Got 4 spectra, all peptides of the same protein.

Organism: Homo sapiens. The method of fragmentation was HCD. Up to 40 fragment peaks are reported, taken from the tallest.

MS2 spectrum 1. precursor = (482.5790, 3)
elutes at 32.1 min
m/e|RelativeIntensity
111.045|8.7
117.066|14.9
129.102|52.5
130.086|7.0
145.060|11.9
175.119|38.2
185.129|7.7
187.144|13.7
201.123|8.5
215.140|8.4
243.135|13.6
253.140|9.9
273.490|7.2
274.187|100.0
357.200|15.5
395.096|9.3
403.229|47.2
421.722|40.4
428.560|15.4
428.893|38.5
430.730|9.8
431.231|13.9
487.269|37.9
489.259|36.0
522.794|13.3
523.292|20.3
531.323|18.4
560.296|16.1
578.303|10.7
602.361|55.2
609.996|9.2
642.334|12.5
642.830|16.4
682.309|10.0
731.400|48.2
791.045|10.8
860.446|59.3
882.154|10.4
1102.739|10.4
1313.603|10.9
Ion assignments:
175.119  y1 +R
274.187  y2 +V
403.229  y3 +E
531.323  y4 +K
602.361  y5 +A
731.400  y6 +E
860.446  y7 +E
430.730  y7(2+)
487.269  y8(2+) +L
145.060  b2 +GS
357.200  y6-H2O(2+)
421.722  y7-H2O(2+)
578.303  y10-H2O(2+)
642.334  y11-H2O(2+)
642.830  y11-NH3(2+)
117.066  a2
185.129  int(AL)
215.140  int(LE-CO)
243.135  int(LE)
Sequence: GSQEALEEAKEVR (very high)

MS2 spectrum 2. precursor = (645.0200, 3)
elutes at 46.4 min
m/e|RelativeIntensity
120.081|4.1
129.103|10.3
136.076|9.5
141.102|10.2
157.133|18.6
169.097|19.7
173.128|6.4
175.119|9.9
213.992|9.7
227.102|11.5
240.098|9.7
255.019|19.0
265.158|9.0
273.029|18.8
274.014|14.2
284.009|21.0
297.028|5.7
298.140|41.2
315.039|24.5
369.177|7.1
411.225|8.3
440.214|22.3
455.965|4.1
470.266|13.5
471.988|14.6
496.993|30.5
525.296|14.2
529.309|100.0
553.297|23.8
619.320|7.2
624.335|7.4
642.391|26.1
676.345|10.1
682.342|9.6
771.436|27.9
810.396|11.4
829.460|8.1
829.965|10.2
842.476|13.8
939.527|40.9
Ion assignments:
175.119  y1 +R
529.309  y5
265.158  y5(2+)
642.391  y6 +L
771.436  y7 +E
842.476  y8 +A
939.527  y9 +P
470.266  y9(2+)
411.225  b4
553.297  b6 +AA
624.335  b7 +A
525.296  y10-H2O(2+)
157.133  a2
141.102  int(PA-CO)
169.097  int(PA)
227.102  int(PE)
298.140  int(PEA)
369.177  int(PEAA)
440.214  int(PEAAA)
Sequence: ALPEAAALEQPAELPASVR (very high)

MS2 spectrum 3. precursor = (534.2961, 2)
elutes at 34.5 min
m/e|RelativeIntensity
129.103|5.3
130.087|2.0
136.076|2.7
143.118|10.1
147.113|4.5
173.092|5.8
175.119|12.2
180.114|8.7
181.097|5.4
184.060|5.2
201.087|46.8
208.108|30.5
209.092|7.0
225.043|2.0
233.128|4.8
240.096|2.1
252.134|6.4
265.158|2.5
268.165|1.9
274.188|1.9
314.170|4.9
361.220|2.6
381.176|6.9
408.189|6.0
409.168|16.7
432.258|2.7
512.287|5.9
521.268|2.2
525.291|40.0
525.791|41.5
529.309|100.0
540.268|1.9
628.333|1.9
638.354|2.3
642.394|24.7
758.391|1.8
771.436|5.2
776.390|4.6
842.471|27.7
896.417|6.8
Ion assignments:
175.119  y1 +R
274.188  y2 +V
361.220  y3 +S
432.258  y4 +A
529.309  y5 +P
265.158  y5(2+)
642.394  y6 +L
771.436  y7 +E
842.471  y8 +A
512.287  y5-NH3
208.108  b2-H2O
209.092  b2-NH3
408.189  b4-H2O
409.168  b4-NH3
521.268  b5-H2O
776.390  b8-H2O
525.291  precursor-H2O(2+)
173.092  int(AE-CO)
201.087  int(AE)
314.170  int(AEL)
525.791  precursor-H2O(2+) 13C
Sequence: QPAELPASVR (very high)

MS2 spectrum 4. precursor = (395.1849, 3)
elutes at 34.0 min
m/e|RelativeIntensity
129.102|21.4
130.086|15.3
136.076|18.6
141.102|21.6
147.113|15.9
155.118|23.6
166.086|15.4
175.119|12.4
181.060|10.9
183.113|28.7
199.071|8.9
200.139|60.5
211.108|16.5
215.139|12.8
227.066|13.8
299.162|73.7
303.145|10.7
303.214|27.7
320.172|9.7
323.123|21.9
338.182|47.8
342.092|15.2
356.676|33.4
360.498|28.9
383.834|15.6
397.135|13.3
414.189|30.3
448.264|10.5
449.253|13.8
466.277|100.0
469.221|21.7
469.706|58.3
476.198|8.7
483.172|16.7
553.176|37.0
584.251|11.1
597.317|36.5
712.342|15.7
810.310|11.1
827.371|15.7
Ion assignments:
147.113  y1 +K
303.214  y2 +R
466.277  y3 +Y
597.317  y4 +M
299.162  y4(2+)
712.342  y5 +D
356.676  y5(2+)
827.371  y6 +D
414.189  y6(2+)
129.102  y1-H2O
130.086  y1-NH3
448.264  y3-H2O
449.253  y3-NH3
469.706  y7-H2O(2+)
211.108  b2-NH3
200.139  a2
320.172  int(YR)
136.076  imm(Y)
Sequence: NLEDDMYRK (very high)

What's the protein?
DNA repair protein complementing XP-A cells (XPA, P23025).

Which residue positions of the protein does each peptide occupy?
ALPEAAALEQPAELPASVR (7-25), QPAELPASVR (16-25), GSQEALEEAKEVR (195-207), NLEDDMYRK (251-259).

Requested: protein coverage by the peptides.
Of the 273 residues in the protein, the peptides cover 41, or 15%.